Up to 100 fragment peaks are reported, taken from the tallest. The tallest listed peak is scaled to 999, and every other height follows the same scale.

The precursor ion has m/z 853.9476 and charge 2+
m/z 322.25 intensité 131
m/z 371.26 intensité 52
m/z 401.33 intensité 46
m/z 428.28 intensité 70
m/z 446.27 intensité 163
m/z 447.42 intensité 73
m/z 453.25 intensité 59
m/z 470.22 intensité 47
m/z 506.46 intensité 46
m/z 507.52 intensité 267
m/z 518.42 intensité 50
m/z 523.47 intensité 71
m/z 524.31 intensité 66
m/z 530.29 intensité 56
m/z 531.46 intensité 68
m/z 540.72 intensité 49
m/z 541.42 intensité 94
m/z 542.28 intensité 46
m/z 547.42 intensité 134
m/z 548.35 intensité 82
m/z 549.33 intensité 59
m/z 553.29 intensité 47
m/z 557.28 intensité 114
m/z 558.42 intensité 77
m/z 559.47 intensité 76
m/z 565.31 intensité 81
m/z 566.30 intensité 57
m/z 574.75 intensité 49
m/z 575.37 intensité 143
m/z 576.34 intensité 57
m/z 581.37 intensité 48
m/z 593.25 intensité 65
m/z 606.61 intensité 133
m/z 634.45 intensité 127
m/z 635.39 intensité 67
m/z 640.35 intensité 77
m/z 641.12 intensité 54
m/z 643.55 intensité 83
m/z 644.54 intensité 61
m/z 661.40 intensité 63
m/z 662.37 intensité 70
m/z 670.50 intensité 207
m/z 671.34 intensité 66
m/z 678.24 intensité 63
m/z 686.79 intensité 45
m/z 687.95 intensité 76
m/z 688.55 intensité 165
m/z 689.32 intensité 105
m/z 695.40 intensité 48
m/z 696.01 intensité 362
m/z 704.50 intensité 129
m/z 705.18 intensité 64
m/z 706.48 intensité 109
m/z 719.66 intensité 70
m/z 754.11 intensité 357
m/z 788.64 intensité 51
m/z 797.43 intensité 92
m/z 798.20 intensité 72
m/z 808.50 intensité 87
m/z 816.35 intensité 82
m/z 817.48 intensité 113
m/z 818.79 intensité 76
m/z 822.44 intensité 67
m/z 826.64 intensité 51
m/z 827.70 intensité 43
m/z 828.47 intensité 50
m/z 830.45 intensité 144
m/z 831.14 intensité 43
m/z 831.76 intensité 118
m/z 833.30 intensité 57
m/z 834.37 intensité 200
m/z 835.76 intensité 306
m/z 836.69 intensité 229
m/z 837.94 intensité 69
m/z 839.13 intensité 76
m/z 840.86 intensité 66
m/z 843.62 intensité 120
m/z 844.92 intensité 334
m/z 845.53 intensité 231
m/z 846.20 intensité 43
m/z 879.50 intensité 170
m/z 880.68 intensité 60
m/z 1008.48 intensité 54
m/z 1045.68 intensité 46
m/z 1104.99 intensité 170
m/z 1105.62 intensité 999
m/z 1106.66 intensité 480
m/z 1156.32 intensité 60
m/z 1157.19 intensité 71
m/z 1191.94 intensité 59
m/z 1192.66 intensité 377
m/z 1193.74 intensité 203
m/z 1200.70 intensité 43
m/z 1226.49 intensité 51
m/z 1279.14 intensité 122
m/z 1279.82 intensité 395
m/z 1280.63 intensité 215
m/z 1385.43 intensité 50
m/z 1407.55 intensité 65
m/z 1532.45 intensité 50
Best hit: LSVQSSPEC[Carbamidomethyl]IVGKFR
Probability correct: 99%
Mods: carbamidomethylation on C9
Calculated monoisotopic mass: 1705.8821 Da
Precursor error: -0.9 ppm
Explained intensity: 39%
Bonds covered: 10 of 14
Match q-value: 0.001
Source protein: Coagulation factor XIII A chain (F13a1, Q8BH61)
Species: Mus musculus
Interpreted peaks:
y2 322.25
b4 428.28
y4 507.52
y5 606.61
y11²⁺ 640.35
y12²⁺ 704.50
y13²⁺ 754.11
y14²⁺ 797.43
b8 828.47
parent-H2O²⁺ 844.92
y7 879.50
y7 13C 880.68
y9 1105.62
y9 13C 1106.66
y10 1192.66
y10 13C 1193.74
b11 1200.70
y11 1279.82
y11 13C 1280.63

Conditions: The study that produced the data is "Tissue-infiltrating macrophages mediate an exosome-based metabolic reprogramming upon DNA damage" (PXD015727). The sample was taken from Mus musculus. Recorded for this sample: run type: fraction series; material: bone marrow-derived macrophage conditioned medium; medium: serum-free medium; time: 24 hours culture; extract: SDS-PAGE gel slices, in-gel trypsin digest. Protein digestion was performed with trypsin. The instrument was LTQ Orbitrap. Low-resolution MS/MS; allow 0.5 m/z on fragment masses.